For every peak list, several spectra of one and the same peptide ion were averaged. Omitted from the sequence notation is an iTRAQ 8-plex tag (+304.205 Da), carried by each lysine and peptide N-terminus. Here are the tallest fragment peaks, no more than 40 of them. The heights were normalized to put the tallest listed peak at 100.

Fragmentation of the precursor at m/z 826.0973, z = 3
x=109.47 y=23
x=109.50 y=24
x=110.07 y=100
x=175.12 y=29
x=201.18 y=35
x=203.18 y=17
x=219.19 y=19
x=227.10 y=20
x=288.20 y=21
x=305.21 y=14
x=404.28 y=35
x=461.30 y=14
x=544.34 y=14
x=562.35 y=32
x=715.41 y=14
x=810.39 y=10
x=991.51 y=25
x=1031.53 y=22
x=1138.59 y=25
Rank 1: VGTPEENVAHFFEVAQEIR, 0.99
Bond coverage: 9 of 18 | Protein's organism: Arabidopsis thaliana | Order taken from the database: P4-N7, V8-H10, F12-E13, V14-E17
Ions assigned:
immonium H 110.07
y_1 175.12
int PE 227.10
y_2 288.20
tag ion 305.21
b_1 404.28
b_2 461.30
b_3-H2O 544.34
b_3 562.35
y_6 715.41
y_8 991.51
b_7 1031.53
y_9 1138.59

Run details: The sample was taken from Arabidopsis thaliana. Fragmentation = HCD.